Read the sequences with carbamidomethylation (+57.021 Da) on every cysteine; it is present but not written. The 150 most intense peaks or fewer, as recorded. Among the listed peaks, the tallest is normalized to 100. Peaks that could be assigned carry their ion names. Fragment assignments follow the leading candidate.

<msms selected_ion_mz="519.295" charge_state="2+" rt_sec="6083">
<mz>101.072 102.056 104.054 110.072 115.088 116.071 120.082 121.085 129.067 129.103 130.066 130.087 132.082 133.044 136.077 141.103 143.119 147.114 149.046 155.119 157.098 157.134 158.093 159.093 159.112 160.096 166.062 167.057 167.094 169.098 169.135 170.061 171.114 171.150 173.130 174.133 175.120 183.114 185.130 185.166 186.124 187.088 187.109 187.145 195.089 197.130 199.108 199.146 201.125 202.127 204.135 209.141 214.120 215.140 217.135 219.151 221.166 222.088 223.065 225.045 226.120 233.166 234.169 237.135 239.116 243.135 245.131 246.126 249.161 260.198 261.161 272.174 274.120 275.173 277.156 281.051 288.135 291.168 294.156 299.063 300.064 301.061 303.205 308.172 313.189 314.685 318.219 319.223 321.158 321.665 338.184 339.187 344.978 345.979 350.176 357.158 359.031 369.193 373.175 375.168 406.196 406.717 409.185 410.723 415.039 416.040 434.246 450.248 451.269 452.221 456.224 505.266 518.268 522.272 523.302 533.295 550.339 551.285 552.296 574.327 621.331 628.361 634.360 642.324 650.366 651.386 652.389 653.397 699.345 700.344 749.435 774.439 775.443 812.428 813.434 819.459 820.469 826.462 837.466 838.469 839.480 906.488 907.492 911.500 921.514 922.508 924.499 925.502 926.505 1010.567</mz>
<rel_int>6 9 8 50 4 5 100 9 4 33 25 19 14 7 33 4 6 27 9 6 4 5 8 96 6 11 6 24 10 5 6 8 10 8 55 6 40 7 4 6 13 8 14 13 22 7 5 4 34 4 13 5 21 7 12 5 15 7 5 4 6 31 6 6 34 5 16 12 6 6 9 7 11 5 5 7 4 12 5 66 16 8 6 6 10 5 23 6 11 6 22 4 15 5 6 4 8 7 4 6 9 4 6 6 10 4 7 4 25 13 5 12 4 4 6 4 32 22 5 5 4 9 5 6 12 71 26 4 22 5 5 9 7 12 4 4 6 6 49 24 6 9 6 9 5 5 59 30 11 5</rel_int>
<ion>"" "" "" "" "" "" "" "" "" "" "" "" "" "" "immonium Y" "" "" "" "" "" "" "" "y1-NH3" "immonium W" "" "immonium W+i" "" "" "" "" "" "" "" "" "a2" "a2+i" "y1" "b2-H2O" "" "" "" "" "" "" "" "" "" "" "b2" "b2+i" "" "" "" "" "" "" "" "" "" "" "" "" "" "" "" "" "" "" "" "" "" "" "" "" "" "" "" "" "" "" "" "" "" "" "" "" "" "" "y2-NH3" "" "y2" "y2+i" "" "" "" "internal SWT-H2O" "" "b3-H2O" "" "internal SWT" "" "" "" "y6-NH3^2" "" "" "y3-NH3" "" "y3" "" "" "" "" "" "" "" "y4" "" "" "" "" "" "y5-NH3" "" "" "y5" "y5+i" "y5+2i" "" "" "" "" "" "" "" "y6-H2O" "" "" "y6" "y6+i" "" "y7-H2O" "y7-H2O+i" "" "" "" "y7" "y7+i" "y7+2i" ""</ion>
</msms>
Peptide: ISWTVLYR
Certainty: confident
Other contenders: nothing close
Modified residues: none
Formula: C50H76N12O12
Intensity explained: 36%
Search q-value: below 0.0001
Measured neutral mass: 1036.575 Da
Stretches of unproven order: none
Apparently also in the isolation window: IFSLGDVVGK (2+, m/z 517.80): y1 147.114, y2 204.135, b2 261.161, y3 303.205, y6 574.327, y8 774.439, y9 921.514

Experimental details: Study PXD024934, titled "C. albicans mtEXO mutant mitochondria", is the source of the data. Taxon: Candida albicans. Conditions of this sample: material: isolated mitochondria; extract: FASP trypsin digest. Peptides were produced with trypsin as the protease. Run on LTQ Orbitrap Elite, fragmented with HCD.